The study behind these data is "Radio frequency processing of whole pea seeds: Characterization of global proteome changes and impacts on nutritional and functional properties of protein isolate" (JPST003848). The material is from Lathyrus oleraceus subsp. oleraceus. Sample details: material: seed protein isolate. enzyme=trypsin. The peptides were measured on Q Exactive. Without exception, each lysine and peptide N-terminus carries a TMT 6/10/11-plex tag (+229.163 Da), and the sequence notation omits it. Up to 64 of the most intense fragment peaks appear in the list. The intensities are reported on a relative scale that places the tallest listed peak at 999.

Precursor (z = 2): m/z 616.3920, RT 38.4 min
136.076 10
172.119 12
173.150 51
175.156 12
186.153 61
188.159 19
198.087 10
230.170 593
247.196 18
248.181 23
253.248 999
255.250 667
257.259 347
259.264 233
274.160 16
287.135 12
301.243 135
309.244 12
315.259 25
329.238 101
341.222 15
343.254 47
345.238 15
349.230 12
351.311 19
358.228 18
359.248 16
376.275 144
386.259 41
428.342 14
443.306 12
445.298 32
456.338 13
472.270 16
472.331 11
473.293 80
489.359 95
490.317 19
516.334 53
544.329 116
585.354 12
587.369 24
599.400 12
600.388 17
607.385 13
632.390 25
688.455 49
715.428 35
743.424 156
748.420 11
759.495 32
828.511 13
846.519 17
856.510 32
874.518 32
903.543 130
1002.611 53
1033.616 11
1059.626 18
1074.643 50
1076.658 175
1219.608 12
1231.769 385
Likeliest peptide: VGSAAQLK, probability 0.65; or VGSAAQIK, probability 0.35
The I/L forms fit the peaks equally well.
Precursor neutral mass: 1230.769 Da
Fragment matches, taking the likeliest candidate: 230.170 [intact tag]; 287.135 [internal-GSAA]; 301.243 [a1]; 329.238 [b1]; 359.248 [y1-NH3]; 376.275 [y1]; 386.259 [b2]; 445.298 [a3]; 472.331 [y2-NH3]; 473.293 [b3]; 489.359 [y2]; 516.334 [a4]; 544.329 [b4]; 600.388 [y3-NH3]; 607.385 [prec-H2O++]; 688.455 [y4]; 715.428 [a6]; 743.424 [b6]; 759.495 [y5]; 828.511 [y6-H2O]; 846.519 [y6]; 856.510 [b7]; 903.543 [y7]; 1231.769 [prec]